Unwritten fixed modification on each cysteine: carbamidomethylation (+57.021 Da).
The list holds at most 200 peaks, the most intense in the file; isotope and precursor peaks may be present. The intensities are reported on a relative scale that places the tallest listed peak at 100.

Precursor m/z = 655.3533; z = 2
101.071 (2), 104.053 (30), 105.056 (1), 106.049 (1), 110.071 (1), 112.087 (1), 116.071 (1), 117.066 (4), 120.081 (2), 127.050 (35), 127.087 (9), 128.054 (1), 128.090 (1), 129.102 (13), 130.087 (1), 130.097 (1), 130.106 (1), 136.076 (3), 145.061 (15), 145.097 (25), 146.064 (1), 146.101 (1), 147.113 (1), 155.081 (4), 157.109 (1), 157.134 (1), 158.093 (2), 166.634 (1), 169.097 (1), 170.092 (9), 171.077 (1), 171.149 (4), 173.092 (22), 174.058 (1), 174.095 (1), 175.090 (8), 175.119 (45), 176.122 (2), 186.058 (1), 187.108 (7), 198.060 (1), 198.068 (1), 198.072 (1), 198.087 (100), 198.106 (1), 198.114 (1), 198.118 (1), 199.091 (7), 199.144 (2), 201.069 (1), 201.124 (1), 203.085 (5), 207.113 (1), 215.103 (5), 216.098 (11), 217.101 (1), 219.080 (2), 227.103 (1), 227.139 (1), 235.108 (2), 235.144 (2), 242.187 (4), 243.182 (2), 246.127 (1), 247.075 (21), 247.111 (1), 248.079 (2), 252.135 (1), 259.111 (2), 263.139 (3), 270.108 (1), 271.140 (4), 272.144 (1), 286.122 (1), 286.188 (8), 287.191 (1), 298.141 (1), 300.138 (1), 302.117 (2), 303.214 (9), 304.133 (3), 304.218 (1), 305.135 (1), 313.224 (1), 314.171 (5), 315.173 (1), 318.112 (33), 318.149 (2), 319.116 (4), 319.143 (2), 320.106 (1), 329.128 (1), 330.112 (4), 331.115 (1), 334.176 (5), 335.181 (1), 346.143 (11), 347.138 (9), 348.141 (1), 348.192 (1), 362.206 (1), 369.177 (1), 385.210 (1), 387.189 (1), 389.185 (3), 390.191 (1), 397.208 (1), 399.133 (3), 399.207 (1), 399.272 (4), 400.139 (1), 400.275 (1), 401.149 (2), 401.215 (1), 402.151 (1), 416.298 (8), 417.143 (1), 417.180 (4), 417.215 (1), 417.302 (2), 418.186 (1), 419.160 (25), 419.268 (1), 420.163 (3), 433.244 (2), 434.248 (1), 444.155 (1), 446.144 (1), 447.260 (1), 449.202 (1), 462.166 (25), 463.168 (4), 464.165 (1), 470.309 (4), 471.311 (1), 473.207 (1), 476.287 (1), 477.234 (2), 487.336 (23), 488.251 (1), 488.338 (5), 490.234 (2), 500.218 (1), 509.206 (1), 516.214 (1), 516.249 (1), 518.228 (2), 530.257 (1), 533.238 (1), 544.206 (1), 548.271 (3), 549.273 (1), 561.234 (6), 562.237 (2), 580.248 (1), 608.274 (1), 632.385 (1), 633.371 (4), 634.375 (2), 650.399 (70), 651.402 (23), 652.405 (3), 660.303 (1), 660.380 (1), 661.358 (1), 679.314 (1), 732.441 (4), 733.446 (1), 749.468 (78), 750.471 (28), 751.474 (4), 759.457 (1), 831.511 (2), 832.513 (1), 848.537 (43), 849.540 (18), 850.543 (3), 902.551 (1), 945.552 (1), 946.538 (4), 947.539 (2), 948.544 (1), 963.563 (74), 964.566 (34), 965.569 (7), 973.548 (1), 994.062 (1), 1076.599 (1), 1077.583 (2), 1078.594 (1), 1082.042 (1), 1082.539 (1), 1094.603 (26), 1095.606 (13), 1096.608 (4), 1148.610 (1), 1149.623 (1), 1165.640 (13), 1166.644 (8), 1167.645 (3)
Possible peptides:
1. (+43.01)-TAMDVVYALKR, probability 99%
PTMs: carbamylation on the N-terminus; Formula: C57H96N16O17S; Calculated mass: 1308.6860 Da; Mass error: +4.6 ppm; Intensity explained: 80%; Source protein: Histone H4 (H4C1, P62805); Organism: Homo sapiens; Observed mass: 1308.692 Da
Matched peaks: b2-H2O = 198.087 | y6 = 749.468 | y8 = 963.563 | y5 = 650.399 | y1 = 175.119 | y7 = 848.537 | y8 M+1 = 964.566 | int. AMD = 318.112 | immonium M = 104.053 | y6 M+1 = 750.471 | y9 = 1094.603 | b4 = 462.166 | y4 = 487.336 | y5 M+1 = 651.402 | int. MD = 247.075 | y7 M+1 = 849.540 | b1 = 145.061 | y9 M+1 = 1095.606 | y10 = 1165.640 | b2 = 216.098 | int. MDV = 346.143 | y2 = 303.214 | b3 = 347.138 | y3 = 416.298 | y10 M+1 = 1166.644 | int. AM-CO = 175.090 | y2-NH3 = 286.188 | y8 M+2 = 965.569 | int. DV-CO = 187.108 | b5 = 561.234 | int. AM = 203.085 | int. VYA = 334.176 | int. DVV = 314.171 | y4 M+1 = 488.338 | int. DV = 215.103 | a1 = 117.066 | y8-NH3 = 946.538 | y6 M+2 = 751.474 | y9 M+2 = 1096.608 | y5-NH3 = 633.371 | int. LK = 242.187 | b4 M+1 = 463.168 | y3-NH3 = 399.272 | y6-NH3 = 732.441 | int. VV-CO = 171.149 | int. AMDV = 417.180 | int. AMD M+1 = 319.116 | y4-NH3 = 470.309 | immonium Y = 136.076 | y7 M+2 = 850.543 | y5 M+2 = 652.405 | y10 M+2 = 1167.645 | int. VY = 263.139 | int. VV = 199.144 | int. MD-CO = 219.080 | y1 M+1 = 176.122 | int. YA = 235.108 | int. VVYA = 433.244 | int. DVVY = 477.234 | y7-NH3 = 831.511 | y1-NH3 = 158.093 | y8-NH3 M+1 = 947.539 | int. VY-CO = 235.144 | y5-NH3 M+1 = 634.375 | a3 = 319.143 | y9-NH3 = 1077.583 | b5 M+1 = 562.237 | int. MD M+1 = 248.079 | y6-NH3 M+1 = 733.446 | b4-H2O = 444.155 | b6 = 660.303 | int. VYAL = 447.260 | y2-NH3 M+1 = 287.191 | int. YAL = 348.192 | b1 M+1 = 146.064 | int. VVY = 362.206 | b3 M+1 = 348.141 | immonium M M+1 = 105.056 | b2 M+1 = 217.101 | y2 M+1 = 304.218 | y8-H2O = 945.552 | y10-NH3 = 1148.610 | a5 = 533.238 | y4-NH3 M+1 = 471.311 | b3-H2O = 329.128 | y7-NH3 M+1 = 832.513 | int. AMDV M+1 = 418.186 | y8-NH3 M+2 = 948.544 | int. ALK = 313.224 | y1-H2O = 157.109 | immonium R-NH3 = 112.087 | int. YA-CO = 207.113 | y9-H2O = 1076.599 | y3-NH3 M+1 = 400.275 | y9-NH3 M+1 = 1078.594 | int. VVYA M+1 = 434.248 | int. DVV M+1 = 315.173 | int. YALK = 476.287 | int. VYA M+1 = 335.181 | y10-NH3 M+1 = 1149.623

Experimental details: The sample analysed here came from Homo sapiens. Sample details: clinical group: histologically normal; time: adult; material: CD8+ T cells; extract: basic reversed-phase peptide fractionation; method: basic reversed-phase fractionation, LTQ Orbitrap Velos; fraction: 08. Ions fragmented via HCD.